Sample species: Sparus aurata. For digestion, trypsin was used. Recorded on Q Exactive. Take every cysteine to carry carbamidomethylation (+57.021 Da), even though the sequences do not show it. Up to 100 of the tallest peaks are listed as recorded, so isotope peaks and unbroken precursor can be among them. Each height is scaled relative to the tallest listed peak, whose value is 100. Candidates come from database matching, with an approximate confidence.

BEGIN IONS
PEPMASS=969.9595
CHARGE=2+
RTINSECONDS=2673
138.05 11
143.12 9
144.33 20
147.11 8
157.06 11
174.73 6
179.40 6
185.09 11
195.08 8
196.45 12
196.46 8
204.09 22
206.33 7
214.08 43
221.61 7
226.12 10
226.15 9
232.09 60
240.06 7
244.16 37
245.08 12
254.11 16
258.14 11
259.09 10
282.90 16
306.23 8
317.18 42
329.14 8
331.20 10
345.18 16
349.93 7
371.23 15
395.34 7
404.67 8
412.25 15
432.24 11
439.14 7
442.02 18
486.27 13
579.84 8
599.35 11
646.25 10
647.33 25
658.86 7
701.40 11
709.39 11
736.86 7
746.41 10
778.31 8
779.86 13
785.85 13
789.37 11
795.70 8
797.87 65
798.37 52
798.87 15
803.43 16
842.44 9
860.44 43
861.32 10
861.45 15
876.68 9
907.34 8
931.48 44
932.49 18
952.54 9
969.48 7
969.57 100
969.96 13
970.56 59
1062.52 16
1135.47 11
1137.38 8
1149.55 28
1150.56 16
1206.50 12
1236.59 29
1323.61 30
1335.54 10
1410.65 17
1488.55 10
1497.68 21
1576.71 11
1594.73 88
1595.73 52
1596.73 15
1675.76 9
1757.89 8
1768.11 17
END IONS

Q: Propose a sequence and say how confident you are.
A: SSGLPSSSSSMAGGVSQTSPK 99%

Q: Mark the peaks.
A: 147.11 y1, 157.06 b2-H2O, 185.09 PS internal, 214.08 b3-H2O, 226.15 y2-H2O, 232.09 b3, 244.16 y2, 258.14 SGL internal, 317.18 a4, 331.20 y3, 345.18 b4, 432.24 y4, 647.33 y6, 746.41 y7, 797.87 y17++, 798.37 y17++ iso1, 798.87 y17++ iso2, 803.43 y8, 842.44 y9-H2O, 860.44 y9, 861.45 y9 iso1, 931.48 y10, 932.49 y10 iso1, 1062.52 y11, 1149.55 y12, 1150.56 y12 iso1, 1236.59 y13, 1323.61 y14, 1410.65 y15, 1497.68 y16, 1576.71 y17-H2O, 1594.73 y17, 1595.73 y17 iso1, 1596.73 y17 iso2

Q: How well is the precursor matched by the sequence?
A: Error in ppm: +2.3 (calculated m/z 969.9573).

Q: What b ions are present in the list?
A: b3 and b4.

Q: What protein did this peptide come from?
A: Interferon regulatory factor 2 binding protein 1 (irf2bp1, A0A671VB15), residues 236 to 256.